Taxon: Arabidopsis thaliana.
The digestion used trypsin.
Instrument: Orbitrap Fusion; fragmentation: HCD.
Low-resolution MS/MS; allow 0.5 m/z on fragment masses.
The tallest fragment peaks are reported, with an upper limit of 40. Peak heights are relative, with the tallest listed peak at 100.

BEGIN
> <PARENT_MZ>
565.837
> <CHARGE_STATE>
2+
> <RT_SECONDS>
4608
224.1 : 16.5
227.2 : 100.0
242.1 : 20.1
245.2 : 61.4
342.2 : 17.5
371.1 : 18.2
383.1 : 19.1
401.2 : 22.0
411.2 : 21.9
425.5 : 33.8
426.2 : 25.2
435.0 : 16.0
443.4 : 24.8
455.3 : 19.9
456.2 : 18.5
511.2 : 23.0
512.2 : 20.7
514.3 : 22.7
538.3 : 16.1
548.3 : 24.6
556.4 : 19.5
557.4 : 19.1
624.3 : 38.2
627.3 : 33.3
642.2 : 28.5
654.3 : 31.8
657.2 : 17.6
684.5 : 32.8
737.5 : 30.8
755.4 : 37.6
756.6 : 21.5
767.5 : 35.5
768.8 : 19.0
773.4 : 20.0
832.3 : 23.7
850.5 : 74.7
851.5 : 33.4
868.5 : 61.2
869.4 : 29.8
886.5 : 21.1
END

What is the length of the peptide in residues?
The peptide is 11 residues long.

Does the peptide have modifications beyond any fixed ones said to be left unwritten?
None.

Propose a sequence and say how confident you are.
1. LLLDTAGTTIL (secure, 99%)

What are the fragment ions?
227.2 is b2; 245.2 is y2; 455.3 is b4; 538.3 is b5-H2O; 556.4 is b5; 627.3 is b6; 684.5 is b7; 767.5 is b8-H2O; 773.4 is y8-H2O; 868.5 is b9-H2O; 869.4 is b9-H2O+i; 886.5 is b9

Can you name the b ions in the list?
b2, b4, b5, b6, b7 and b9.

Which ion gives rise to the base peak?
The ion at m/z 227.2 is b2, corresponding to the first 2 residues (LL), charge 1+.

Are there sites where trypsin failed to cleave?
None present.